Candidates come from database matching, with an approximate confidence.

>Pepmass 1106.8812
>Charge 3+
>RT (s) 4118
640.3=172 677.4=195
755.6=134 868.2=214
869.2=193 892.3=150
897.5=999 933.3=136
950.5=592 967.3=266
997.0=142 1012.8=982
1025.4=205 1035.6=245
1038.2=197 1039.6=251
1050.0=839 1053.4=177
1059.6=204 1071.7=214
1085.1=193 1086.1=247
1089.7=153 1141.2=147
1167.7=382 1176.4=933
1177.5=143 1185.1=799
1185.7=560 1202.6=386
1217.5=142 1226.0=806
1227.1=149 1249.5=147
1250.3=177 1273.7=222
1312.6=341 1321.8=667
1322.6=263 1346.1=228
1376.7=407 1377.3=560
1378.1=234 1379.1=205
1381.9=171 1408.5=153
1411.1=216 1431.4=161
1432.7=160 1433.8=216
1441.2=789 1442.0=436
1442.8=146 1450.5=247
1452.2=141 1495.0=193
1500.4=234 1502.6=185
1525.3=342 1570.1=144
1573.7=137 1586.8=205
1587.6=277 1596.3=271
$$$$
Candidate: LGLHQQGSEPSYLDRTEQLQAVLC[Carbamidomethyl]STMEK [90%]
PTMs: carbamidomethylation on C24 | Formula: C140H228N40O49S2 | Theoretical neutral mass: 3317.6020 Da | Precursor error: +5.9 ppm | Share of listed intensity explained: 35% | Cleavages seen: 9 of 28 | Organism: Homo sapiens | Measured neutral mass: 3317.622 Da | Order not shown by the fragments: L1-Q6, G7-S8, P10-D14, R15-T16, E17-Q20, L23-E28
Peak labels: [(897.5, "y15 2+"), (1176.4, "b21 2+"), (1226.0, "b22 2+"), (1185.1, "y20 2+"), (1321.8, "y23 2+"), (950.5, "b9"), (1167.7, "b21-H2O 2+"), (967.3, "y8"), (1273.7, "b23-H2O 2+"), (868.2, "y7"), (1586.8, "b28 2+"), (677.4, "b6"), (640.3, "y11 2+ or b12-H2O 2+"), (892.3, "b16 2+"), (1249.5, "y21 2+"), (1141.2, "b20 2+"), (933.3, "b9-NH3")]

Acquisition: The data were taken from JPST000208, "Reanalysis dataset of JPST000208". Taxonomy: Homo sapiens. Proteins were subjected to digestion with trypsin. Spectra were acquired on LTQ Orbitrap Velos. Fragment tolerance: 0.5 m/z.